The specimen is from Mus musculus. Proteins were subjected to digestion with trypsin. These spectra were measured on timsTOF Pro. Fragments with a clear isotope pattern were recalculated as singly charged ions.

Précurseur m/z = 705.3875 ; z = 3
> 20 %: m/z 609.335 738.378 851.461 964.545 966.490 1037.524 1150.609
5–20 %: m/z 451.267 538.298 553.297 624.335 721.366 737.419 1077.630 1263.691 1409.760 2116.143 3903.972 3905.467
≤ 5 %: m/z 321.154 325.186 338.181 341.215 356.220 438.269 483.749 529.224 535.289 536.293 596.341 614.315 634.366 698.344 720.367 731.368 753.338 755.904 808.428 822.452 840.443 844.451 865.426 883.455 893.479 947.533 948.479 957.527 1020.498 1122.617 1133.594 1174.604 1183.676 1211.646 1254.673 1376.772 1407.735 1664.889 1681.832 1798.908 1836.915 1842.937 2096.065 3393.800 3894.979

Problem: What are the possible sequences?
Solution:
1. PGIGLDAINDALLLEASIYR (99%)

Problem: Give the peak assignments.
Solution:
338.181 y2
451.267 y3
538.298 y4
609.335 y5
738.378 y6
964.545 y8
1077.630 y9
325.186 b4
438.269 b5
553.297 b6
624.335 b7
737.419 b8
851.461 b9
966.490 b10
1037.524 b11
1150.609 b12
1263.691 b13
1376.772 b14
321.154 y2-NH3
720.367 y6-H2O
535.289 b6-H2O
948.479 b10-H2O
1020.498 b11-NH3
596.341 a7
1122.617 a12
341.215 int GIGL
356.220 int LLE

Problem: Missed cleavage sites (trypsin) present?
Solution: No missed cleavages.

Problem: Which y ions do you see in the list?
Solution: y2, y3, y4, y5, y6, y8 and y9.

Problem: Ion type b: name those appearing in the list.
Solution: b4, b5, b6, b7, b8, b9, b10, b11, b12, b13 and b14.